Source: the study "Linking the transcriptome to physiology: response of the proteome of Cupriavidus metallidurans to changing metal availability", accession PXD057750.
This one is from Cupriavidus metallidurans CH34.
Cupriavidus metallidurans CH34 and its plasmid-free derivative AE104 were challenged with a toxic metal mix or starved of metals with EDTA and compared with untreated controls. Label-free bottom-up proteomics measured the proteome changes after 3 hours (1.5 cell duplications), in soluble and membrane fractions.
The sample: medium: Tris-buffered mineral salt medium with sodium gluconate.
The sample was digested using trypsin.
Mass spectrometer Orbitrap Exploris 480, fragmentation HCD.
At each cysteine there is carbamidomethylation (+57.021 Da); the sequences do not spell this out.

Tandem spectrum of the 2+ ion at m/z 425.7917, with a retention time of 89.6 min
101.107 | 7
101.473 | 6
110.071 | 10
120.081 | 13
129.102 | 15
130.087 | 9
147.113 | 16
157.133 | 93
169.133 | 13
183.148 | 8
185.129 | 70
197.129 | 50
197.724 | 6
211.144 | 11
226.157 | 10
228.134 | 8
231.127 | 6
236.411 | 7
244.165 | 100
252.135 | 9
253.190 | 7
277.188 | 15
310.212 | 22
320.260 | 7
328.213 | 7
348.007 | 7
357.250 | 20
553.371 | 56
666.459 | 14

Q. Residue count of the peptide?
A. The peptide is 8 residues long.

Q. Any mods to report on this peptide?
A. Modifications to report: none.

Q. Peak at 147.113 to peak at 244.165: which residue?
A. Gap 97.052: proline (P), residue mass 97.053.

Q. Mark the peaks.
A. imm K 101.107 | y1-H2O 129.102 | y1-NH3 130.087 | y1 147.113 | a2 157.133 | PV-CO internal 169.133 | IP-CO internal 183.148 | b2 185.129 | PV internal 197.129 | IP internal 211.144 | y2-H2O 226.157 | y2 244.165 | y5++ 277.188 | IPV internal 310.212 | y3 357.250 | y5 553.371 | y6 666.459

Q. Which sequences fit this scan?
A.
#1 ALIPVLPK | 98%

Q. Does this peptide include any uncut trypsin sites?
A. Zero missed sites.

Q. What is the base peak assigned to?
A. The ion observed at m/z 244.165 is y2. It represents the last 2 residues (PK), charge 1+.

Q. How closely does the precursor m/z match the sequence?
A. Compared with the calculated m/z (425.7917), the error amounts to +0.1 ppm.